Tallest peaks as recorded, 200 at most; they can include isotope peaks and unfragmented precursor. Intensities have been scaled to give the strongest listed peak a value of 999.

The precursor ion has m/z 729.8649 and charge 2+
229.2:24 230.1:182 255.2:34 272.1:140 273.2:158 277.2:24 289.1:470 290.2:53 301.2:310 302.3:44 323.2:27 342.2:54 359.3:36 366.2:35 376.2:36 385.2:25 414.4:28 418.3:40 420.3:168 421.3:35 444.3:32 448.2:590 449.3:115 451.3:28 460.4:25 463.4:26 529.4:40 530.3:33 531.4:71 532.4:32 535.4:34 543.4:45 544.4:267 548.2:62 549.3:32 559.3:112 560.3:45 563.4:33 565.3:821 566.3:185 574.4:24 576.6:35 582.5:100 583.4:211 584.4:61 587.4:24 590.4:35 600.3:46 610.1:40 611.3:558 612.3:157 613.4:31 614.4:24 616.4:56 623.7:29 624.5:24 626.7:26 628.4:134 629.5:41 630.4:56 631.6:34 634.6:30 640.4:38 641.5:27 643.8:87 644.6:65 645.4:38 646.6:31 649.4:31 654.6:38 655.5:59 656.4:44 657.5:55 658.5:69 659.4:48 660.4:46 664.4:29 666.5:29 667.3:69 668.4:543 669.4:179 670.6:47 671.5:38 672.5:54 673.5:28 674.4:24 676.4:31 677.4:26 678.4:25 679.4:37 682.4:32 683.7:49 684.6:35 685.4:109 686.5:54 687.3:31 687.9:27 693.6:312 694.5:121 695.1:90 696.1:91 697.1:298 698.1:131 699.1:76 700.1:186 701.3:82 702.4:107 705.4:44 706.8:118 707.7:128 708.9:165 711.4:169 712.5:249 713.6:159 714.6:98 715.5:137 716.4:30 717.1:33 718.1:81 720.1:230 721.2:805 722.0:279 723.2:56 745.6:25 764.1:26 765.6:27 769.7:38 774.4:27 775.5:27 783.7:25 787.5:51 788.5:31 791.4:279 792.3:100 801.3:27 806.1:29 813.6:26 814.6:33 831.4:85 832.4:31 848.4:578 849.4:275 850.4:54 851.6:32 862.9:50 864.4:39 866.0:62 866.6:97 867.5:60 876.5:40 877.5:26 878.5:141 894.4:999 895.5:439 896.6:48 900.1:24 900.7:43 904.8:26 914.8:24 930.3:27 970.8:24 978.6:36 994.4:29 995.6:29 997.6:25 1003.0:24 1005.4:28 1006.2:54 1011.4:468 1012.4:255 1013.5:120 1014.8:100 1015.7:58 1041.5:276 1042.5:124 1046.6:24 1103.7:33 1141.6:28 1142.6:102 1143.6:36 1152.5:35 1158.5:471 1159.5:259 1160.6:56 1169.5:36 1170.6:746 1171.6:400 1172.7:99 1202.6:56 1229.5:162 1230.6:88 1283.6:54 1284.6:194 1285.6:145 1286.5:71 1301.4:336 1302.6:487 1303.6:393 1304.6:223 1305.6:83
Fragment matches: 894.4 is b6; 565.3 is y4; 721.2 is precursor-H2O^2; 1170.6 is b8; 448.2 is b2; 848.4 is y7; 611.3 is b3; 668.4 is b4; 1158.5 is y9; 289.1 is y2; 1011.4 is y8; 895.5 is b6+i; 1171.6 is b8+i; 301.2 is b1; 791.4 is y6; 1041.5 is b7; 849.4 is y7+i; 1159.5 is y9+i; 1012.4 is y8+i; 583.4 is a3; 1284.6 is b9; 566.3 is y4+i; 669.4 is b4+i; 420.3 is a2; 273.2 is a1; 612.3 is b3+i; 1285.6 is b9+i; 272.1 is y2-NH3; 1042.5 is b7+i; 449.3 is b2+i; 1142.6 is a8; 792.3 is y6+i; 548.2 is y4-NH3; 418.3 is y3; 640.4 is a4; 1152.5 is b8-H2O; 994.4 is y8-NH3; 774.4 is y6-NH3
First choice: [+229.1629]-AFYGPEFENR
Reliability: 99%
Alternatives: none
Mods: a TMT 6/10/11-plex tag on the N-terminus; Calculated monoisotopic mass: 1457.7142 Da; Error: +0.7 ppm; Cleavages seen: 8 of 9; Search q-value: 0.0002; From protein: Beta-lactamase class A catalytic domain-containing protein (Synpcc7942_0826, Q31Q11); Location: 181-190; Protein's organism: Synechococcus elongatus; Precursor neutral mass: 1457.715 Da; Order not shown by the fragments: P5-E6

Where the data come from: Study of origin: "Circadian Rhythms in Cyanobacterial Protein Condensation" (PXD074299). Species of origin: Synechococcus elongatus PCC 7942 = FACHB-805. Pellet and supernatant proteins chloroform-methanol extracted, trypsin digested, TMT labelled and fractionated; nano C18 Reprosil column, 180 min ACN gradient, Orbitrap Fusion Lumos DDA top20 HCD. Conditions of this sample: strain: PCC 7942; time: dawn; extract: soluble supernatant fraction. enzyme=trypsin. The measurements used Orbitrap Fusion Lumos as the mass spectrometer and CID for fragmentation. The fragment scans are low resolution (about ±0.5 m/z).